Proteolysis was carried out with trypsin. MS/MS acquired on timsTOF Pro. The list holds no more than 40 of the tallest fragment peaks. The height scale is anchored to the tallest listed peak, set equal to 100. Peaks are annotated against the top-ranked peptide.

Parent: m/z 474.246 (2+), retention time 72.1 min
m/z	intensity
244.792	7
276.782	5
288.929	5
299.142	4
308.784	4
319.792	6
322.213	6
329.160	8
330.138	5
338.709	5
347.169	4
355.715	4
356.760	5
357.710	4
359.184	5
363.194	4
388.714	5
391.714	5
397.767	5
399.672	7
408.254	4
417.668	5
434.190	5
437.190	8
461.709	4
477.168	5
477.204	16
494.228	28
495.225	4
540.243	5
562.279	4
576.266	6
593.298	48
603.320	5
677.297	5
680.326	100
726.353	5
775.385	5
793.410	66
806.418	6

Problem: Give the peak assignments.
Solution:
680.33  y(6)
793.41  y(7)
593.30  y(5)
494.23  y(4)
477.20  y(4)-17
576.27  y(5)-17
330.14  y(3)-17

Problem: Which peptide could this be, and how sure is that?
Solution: GPLSVFGDR
Certainty: very strong, 99%

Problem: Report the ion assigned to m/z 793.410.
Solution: That's y(7) at m/z 793.410, in other words the last 7 residues (LSVFGDR), charge 1+.

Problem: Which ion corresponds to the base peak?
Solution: The annotation at m/z 680.326 is y(6), which stands for the last 6 residues (SVFGDR), charge 1+.

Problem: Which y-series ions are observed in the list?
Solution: y4, y5, y6 and y7.